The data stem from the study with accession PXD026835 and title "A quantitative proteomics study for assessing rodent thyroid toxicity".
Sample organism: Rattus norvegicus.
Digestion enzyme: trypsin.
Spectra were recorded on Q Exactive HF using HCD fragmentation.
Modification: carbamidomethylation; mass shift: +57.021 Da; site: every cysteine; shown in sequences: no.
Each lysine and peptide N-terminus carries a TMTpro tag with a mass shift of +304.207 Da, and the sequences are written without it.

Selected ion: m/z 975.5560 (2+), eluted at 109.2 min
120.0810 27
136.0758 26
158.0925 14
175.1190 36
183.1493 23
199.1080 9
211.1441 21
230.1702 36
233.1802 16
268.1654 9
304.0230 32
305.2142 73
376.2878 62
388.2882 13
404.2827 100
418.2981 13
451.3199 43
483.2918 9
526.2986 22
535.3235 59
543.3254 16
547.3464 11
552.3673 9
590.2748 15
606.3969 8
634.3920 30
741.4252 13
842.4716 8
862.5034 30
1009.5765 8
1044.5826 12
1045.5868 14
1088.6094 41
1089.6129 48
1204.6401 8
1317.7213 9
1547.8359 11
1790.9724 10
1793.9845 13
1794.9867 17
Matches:
#1 VMVLDFVTPTPLGTR | very high
Calculated mass: 1949.0981 Da
Bond coverage: 9 of 14
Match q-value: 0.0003
Source protein: Thioredoxin reductase 1, cytoplasmic (Txnrd1, O89049)
Measured neutral mass: 1949.097 Da
Peak assignments: imm F (120.08) | y(1)-NH3 (158.09) | y(1) (175.12) | internal PL-CO (183.15) | internal TP (199.11) | internal PL (211.14) | internal PLG (268.17) | whole tag (305.21) | a(1) (376.29) | b(1) (404.28) | y(5)-NH3 (526.30) | b(2) (535.32) | y(5) (543.33) | a(3) (606.40) | b(3) (634.39) | y(7) (741.43) | y(8) (842.47) | b(5) (862.50) | b(6) (1009.58) | y(10) (1088.61) | y(10) iso1 (1089.61)